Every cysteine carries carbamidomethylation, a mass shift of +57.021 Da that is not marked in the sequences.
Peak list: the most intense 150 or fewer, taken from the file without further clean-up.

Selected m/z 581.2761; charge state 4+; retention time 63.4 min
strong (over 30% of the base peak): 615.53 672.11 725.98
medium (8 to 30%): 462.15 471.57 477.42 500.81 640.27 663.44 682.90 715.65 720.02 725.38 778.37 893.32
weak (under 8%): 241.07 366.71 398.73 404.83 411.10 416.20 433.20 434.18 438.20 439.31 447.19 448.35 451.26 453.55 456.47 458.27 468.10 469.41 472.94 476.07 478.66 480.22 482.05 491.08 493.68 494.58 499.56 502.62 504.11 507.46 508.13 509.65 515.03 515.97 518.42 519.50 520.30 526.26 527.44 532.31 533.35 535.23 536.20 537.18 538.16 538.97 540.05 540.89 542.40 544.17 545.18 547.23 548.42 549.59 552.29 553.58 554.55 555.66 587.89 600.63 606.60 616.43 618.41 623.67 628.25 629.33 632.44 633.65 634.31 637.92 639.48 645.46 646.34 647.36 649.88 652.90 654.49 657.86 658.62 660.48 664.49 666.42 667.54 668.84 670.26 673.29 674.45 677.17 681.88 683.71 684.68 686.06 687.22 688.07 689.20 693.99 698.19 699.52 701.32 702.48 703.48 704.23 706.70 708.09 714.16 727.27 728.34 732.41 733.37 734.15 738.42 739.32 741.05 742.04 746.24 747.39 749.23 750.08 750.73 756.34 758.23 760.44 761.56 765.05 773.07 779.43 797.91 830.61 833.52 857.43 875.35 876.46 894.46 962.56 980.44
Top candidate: RDDSATLRVTNLSDDTREEE
Conf.: near certain, 99%
Mods: none | Chemical formula: C91H152N30O41 | Matched intensity: 45% | Cleavages seen: 7 of 19 | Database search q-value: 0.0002 | Protein match: Eukaryotic translation initiation factor 3 subunit G (tif35, P78795) | Location: 198-217
Interpreted peaks: 663.44 -> y5, 778.37 -> y6, 893.32 -> y7, 980.44 -> y8, 615.53 -> b11++, 672.11 -> b12++, 715.65 -> b13++, 477.42 -> b13+++, 682.90 -> b18+++, 725.98 -> b19+++, 664.49 -> y5 isotope, 779.43 -> y6 isotope, 894.46 -> y7 isotope

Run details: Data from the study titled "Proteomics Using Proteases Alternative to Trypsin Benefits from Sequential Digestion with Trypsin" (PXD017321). This one is from Schizosaccharomyces pombe OY26. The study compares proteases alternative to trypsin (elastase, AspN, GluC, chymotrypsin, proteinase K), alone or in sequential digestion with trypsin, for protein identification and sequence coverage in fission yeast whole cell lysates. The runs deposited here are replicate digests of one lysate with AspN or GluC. Sample conditions: strain: oy26; material: whole cell lysate; extract: in-gel digest with GluC. Protein digestion was performed with Glu-C. Acquired on LTQ Orbitrap Elite with CID. MS2 resolution: low (0.5 m/z tolerance).